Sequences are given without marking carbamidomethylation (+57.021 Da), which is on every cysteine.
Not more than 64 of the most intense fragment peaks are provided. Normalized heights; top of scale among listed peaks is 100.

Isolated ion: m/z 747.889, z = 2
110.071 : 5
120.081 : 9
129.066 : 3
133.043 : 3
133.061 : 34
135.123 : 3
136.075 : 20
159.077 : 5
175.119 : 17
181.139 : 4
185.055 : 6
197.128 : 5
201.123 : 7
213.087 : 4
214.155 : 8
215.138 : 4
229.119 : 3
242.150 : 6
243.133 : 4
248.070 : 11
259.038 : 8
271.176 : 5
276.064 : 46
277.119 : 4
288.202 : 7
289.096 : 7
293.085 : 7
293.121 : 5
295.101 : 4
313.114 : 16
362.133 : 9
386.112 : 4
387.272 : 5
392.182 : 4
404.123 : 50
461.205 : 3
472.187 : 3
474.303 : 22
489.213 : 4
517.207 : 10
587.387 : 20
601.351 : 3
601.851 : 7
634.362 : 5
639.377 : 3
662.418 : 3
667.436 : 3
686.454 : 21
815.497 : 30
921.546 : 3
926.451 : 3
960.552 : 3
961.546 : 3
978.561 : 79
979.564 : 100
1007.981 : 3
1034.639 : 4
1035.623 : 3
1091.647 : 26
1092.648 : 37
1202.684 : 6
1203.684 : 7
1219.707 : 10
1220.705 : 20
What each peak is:
| m/z | ion |
|---|---|
| 978.561 | y8 |
| 404.123 | b3 |
| 276.064 | b2 |
| 815.497 | y7 |
| 1091.647 | y9 |
| 474.303 | y4 |
| 686.454 | y6 |
| 587.387 | y5 |
| 136.075 | imm Y |
| 175.119 | y1 |
| 248.070 | a2 |
| 1219.707 | y10 |
| 517.207 | b4 |
| 214.155 | int QI-CO |
| 288.202 | y2 |
| 289.096 | int CQ |
| 201.123 | int LS |
| 1203.684 | y10-NH3 13C |
| 242.150 | int QI |
| 1202.684 | y10-NH3 |
| 387.272 | y3 |
| 271.176 | y2-NH3 |
| 392.182 | int YEV |
| 489.213 | a4 |
| 386.112 | b3-H2O |
| 601.351 | y10-H2O 2+ |
| 229.119 | int EV |
| 960.552 | y8-H2O |
| 133.043 | imm C(cam) |
Proposed sequence: DCQIYEVLSVIR
Confidence in the match: 99%
Mods: only the fixed ones; Elemental formula: C65H107N17O21S; Theoretical neutral mass: 1493.7548 Da; Cleavages seen: 10 of 11; Taxon: Homo sapiens; Neutral mass: 1493.763 Da; Residues whose order the peaks leave open: D1-C2

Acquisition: The material is from Homo sapiens. Fragmentation mode: HCD.